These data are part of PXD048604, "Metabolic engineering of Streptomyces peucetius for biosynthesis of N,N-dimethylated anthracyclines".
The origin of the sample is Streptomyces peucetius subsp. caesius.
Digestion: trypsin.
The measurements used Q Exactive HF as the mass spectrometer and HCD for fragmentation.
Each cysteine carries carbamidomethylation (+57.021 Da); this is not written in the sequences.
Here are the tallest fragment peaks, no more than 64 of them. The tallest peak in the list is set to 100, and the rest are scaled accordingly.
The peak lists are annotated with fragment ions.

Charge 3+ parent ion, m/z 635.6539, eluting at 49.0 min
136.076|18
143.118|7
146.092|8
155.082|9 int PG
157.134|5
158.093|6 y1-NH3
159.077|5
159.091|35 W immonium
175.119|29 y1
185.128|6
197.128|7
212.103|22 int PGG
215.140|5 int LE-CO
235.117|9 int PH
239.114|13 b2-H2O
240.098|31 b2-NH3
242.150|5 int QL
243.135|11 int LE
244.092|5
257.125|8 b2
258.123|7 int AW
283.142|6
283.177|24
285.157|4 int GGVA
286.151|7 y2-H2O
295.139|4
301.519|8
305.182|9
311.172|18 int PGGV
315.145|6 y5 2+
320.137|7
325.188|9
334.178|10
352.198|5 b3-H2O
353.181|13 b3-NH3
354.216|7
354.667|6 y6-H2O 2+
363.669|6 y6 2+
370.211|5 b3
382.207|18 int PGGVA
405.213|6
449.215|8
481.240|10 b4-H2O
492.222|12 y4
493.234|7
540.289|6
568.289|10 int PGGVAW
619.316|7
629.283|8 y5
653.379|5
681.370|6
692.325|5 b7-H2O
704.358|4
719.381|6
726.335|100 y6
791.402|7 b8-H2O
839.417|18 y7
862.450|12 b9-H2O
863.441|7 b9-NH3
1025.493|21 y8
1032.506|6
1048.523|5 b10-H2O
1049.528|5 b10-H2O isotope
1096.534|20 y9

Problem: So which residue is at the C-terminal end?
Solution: That is arginine (R).

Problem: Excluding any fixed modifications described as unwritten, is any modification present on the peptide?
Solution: No modification to report.

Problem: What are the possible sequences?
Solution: QQLEPGGVAWLPHGMER
Confidence in the match: secure

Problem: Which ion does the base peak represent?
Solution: The identity of the m/z 726.335 peak is y6: the last 6 residues (PHGMER), charge 1+.